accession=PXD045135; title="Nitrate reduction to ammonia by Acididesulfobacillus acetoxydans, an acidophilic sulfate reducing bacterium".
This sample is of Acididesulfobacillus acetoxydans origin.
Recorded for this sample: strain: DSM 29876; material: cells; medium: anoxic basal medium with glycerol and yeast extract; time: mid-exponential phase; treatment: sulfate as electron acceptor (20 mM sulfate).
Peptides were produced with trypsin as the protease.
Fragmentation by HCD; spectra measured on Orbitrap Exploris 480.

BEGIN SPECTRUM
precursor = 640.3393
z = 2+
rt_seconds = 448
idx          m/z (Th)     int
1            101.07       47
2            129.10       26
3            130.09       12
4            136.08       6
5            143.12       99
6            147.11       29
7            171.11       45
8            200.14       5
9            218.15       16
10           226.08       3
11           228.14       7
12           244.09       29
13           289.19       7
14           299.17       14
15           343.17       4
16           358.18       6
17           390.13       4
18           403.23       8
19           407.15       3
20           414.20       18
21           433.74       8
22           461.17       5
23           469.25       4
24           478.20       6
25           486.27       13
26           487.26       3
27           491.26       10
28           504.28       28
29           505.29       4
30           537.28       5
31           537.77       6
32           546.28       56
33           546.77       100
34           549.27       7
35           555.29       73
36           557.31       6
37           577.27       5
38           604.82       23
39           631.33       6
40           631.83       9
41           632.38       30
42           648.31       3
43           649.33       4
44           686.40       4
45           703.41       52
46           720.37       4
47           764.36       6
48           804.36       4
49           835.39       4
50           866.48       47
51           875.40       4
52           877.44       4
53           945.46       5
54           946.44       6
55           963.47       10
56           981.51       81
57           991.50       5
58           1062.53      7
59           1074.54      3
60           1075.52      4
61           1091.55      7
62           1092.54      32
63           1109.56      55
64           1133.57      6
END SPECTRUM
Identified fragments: 101.07 Q immonium, 129.10 y1-H2O, 130.09 y1-NH3, 136.08 Y immonium, 143.12 a2, 147.11 y1, 171.11 b2, 200.14 y2-H2O, 218.15 y2, 228.14 VQ internal, 244.09 QD internal, 289.19 y3, 299.17 b3, 343.17 VQD internal, 358.18 TNAA internal, 403.23 y4, 407.15 QDY internal, 414.20 b4, 433.74 y8++, 486.27 y5-H2O, 491.26 y9++, 504.28 y5, 546.28 y10-H2O++, 546.77 y10-NH3++, 555.29 y10++, 577.27 b5, 604.82 y11++, 631.33 p-H2O++, 631.83 p-NH3++, 632.38 y6, 703.41 y7, 866.48 y8, 877.44 b8, 981.51 y9, 991.50 b9, 1062.53 b10, 1091.55 y10-H2O, 1092.54 y10-NH3, 1109.56 y10, 1133.57 b11
Interpretation: AVQDYAKTNAAK, probability 0.99
PTMs: none; Formula: C55H90N16O19; Calculated monoisotopic mass: 1278.6568 Da; Precursor mass error: +5.6 ppm; Source protein: Electron transfer flavoprotein subunit alpha (DEACI_2542, A0A8S0WGG4); Protein positions: 85-96; Protein's organism: Acididesulfobacillus acetoxydans; Neutral mass: 1278.664 Da